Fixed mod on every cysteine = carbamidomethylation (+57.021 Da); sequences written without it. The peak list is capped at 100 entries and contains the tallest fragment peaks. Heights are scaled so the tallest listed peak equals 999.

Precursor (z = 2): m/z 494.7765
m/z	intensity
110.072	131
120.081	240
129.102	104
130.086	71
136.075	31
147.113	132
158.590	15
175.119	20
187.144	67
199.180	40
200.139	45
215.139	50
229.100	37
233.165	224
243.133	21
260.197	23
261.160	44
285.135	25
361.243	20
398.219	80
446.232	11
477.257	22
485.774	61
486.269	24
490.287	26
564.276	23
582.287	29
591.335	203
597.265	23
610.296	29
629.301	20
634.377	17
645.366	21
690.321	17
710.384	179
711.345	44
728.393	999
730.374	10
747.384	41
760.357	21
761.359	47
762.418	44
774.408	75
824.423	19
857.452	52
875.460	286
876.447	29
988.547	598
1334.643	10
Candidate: LFHTETLK
Certainty: confident
Modifications: none
Formula: C46H73N11O13
Precursor mass error: -0.5 ppm
Share of listed intensity explained: 84%
Bond coverage: 7 of 7
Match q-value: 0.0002
Taxon: Homo sapiens
Measured neutral mass: 987.538 Da
Identified fragments: 110.072 (immonium H); 120.081 (immonium F); 129.102 (y1-H2O); 130.086 (y1-NH3); 147.113 (y1); 187.144 (TL-CO internal); 215.139 (TL internal); 233.165 (a2); 260.197 (y2); 261.160 (b2); 285.135 (FH internal); 361.243 (y3); 398.219 (b3); 485.774 (precursor-H2O²⁺); 490.287 (y4); 591.335 (y5); 610.296 (b5-H2O); 710.384 (y6-H2O); 711.345 (b6-H2O); 728.393 (y6); 824.423 (b7-H2O); 857.452 (y7-H2O); 875.460 (y7); 988.547 (precursor)

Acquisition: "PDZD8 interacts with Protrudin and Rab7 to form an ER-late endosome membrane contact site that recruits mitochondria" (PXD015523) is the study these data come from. Taxonomy: Homo sapiens. The study identifies interaction partners of the ER protein PDZD8 and of Protrudin (ZFYVE27) to characterise an ER–late endosome membrane contact site. Endogenous proteins were immunoprecipitated from crosslinked HCT116 cells with anti-PDZD8 or anti-Protrudin antibodies, or without antibody as control, in three biological replicates each, and analysed by label-free mass spectrometry. Sample conditions: strain: HCT116; material: cells; treatment: DSP crosslinking; extract: immunoprecipitation, on-bead tryptic digest. Peptides were produced with trypsin as the protease. The peptides were measured on Q Exactive Plus. Fragment m/z values are singly charged equivalents where a charge could be assigned, and as recorded otherwise.